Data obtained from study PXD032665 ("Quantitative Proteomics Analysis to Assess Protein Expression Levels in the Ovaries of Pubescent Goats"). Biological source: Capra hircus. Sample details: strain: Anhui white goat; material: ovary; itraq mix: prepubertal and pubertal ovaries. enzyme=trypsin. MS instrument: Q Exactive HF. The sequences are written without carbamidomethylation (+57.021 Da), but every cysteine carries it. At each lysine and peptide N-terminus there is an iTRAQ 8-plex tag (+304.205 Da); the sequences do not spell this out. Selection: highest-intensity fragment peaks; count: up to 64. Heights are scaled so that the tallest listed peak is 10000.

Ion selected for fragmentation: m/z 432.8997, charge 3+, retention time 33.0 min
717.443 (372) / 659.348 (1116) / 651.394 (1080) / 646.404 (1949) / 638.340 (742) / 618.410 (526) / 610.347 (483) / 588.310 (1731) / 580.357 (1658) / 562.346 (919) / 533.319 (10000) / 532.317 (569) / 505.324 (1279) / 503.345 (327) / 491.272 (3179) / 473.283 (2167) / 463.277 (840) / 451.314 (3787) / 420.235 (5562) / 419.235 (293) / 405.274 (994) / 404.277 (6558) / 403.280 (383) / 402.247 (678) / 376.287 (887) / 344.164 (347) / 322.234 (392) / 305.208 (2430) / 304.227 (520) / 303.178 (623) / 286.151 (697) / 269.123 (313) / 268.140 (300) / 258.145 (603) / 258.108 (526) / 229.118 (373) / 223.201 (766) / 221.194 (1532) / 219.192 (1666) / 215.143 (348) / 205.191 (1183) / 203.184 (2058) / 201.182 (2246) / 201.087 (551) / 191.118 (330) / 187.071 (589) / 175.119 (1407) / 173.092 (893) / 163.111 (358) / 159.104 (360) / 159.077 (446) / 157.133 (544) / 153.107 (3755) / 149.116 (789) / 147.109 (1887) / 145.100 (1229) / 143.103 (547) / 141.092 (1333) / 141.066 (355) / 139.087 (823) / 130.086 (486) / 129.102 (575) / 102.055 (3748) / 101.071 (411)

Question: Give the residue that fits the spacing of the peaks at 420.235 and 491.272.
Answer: It works out to 71.037, which fits alanine (A) (residue mass 71.037).

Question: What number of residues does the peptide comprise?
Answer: A total of 9 residues.

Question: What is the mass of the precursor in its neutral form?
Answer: First m/z − 1.00728, then × 3: 1295.677 Da.

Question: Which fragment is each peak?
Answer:
101.071	imm Q
175.119	y(1)+
258.108	ADA internal
286.151	y(2)-NH3+
303.178	y(2)+
402.247	y(3)+
420.235	b(1)+
463.277	a(2)+
473.283	y(4)+
491.272	b(2)+
588.310	y(5)+
610.347	a(3)+
638.340	b(3)+
659.348	y(6)+

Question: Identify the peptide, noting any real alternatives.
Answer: {"DAFADAVQR": "very strong"}

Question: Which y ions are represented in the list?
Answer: y1, y2, y3, y4, y5 and y6.